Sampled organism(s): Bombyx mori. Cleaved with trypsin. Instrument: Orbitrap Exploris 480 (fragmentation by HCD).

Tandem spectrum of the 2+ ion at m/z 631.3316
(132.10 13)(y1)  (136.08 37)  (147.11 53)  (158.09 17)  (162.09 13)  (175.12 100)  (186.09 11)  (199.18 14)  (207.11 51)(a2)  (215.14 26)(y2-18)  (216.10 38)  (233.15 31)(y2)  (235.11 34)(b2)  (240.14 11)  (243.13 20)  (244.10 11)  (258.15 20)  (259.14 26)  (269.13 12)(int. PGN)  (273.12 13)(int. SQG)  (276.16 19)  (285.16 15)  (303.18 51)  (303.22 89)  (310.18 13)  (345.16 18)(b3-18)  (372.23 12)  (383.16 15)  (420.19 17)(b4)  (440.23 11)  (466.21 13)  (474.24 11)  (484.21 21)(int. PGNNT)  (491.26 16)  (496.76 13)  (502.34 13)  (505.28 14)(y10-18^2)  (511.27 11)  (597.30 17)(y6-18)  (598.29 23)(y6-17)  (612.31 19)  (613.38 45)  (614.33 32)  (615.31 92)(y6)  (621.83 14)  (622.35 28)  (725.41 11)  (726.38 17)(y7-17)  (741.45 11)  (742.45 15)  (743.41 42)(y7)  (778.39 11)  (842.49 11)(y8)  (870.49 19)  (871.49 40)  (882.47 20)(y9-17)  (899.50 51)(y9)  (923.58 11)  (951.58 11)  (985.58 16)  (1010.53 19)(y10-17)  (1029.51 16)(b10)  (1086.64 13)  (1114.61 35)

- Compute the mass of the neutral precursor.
  Result 1260.649 Da; calc: (m/z − 1.00728) × 2.

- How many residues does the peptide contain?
  Number of residues: 12.

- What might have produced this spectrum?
  FSQGVKPGNNTI, probability 0.99

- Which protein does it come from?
  Phenoloxidase subunit 1 (Q27451), residues 532 to 543; number of other genes with the same peptide: 2.

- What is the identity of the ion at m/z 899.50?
  m/z 899.50 is due to y9, that is, the last 9 residues (GVKPGNNTI), charge 1+.

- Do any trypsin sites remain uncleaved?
  None present.

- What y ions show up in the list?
  y1, y2, y6, y7, y8 and y9.